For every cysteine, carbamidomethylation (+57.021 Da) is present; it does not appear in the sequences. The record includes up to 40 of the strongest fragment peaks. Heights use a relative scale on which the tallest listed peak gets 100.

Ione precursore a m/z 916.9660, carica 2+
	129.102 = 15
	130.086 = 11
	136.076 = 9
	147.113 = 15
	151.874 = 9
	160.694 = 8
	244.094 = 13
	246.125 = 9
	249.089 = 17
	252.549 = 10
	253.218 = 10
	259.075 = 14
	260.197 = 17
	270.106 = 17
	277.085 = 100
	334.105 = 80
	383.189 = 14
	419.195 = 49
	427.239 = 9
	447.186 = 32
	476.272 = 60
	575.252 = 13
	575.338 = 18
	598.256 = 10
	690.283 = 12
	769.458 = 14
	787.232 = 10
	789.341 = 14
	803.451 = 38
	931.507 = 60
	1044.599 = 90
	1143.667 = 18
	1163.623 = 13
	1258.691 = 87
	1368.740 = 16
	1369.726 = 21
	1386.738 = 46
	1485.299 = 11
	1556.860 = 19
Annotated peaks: 277.09 is b2 | 1044.60 is y9 | 1258.69 is y11 | 334.11 is b3 | 931.51 is y8 | 476.27 is y4 | 419.20 is a4 | 1386.74 is y12 | 803.45 is y7 | 447.19 is b4 | 1369.73 is y12-17 | 1556.86 is y14 | 575.34 is y5 | 1143.67 is y10 | 249.09 is a2 | 270.11 is b3-64 | 260.20 is y2 | 1368.74 is y12-18 | 147.11 is y1 | 129.10 is y1-18 | 259.08 is b2-18 | 789.34 is b7 | 575.25 is b5 | 244.09 is internal QD | 690.28 is b6 | 130.09 is y1-17
Putative peptide: M[+15.9949]EGLQDVIQDIVSEIK 99%
Chemical formula: C78H133N19O29S | Calculated monoisotopic mass: 1831.9237 Da | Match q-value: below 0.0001 | Protein: Vitellogenin (NEMVEDRAFT_v1g205229, A7S177) | Residues: 768-783

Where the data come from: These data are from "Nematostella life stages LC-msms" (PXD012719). The sample material stems from Nematostella vectensis. The digest was prepared with trypsin. Fragment spectra were generated by HCD and measured on Q Exactive.